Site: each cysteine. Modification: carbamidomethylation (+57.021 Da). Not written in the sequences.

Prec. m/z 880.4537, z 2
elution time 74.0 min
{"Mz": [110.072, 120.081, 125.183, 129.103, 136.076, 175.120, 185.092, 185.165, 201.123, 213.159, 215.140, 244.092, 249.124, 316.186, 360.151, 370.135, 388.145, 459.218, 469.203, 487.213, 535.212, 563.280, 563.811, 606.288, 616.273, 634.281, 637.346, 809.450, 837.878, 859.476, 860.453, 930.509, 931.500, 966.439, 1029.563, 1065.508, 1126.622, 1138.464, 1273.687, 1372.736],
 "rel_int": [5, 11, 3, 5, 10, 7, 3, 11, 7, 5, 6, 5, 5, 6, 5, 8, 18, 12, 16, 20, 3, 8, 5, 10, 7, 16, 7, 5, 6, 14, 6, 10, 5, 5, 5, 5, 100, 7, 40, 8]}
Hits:
- N(+0.98)GSGAVFPVAGADVQTLR (85%)
Mods: deamidation on N1
Molecular formula: C76H122N22O26
Explained intensity: 75%
Cleavages seen: 7 of 17
Order not fixed by the main ion series: N1-A5, G11-L17
Labelled peaks: 120.081 (Imm-F); 175.120 (y(1)); 215.140 (TL internal); 244.092 (GAD internal); 360.151 (a(5)); 370.135 (b(5)-H2O); 388.145 (b(5)); 459.218 (a(6)); 469.203 (b(6)-H2O); 487.213 (b(6)); 563.811 (y(11)^2); 606.288 (a(7)); 616.273 (b(7)-H2O); 634.281 (b(7)); 637.346 (y(12)^2); 859.476 (y(8)); 930.509 (y(9)); 1029.563 (y(10)); 1126.622 (y(11)); 1273.687 (y(12)); 1372.736 (y(13))

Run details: The sample material stems from Homo sapiens. Recorded for this sample: material: tracheal aspirate; clinical group: intubated premature infant with lung injury. Cleaved with trypsin. Instrument = Q Exactive; fragmentation = HCD.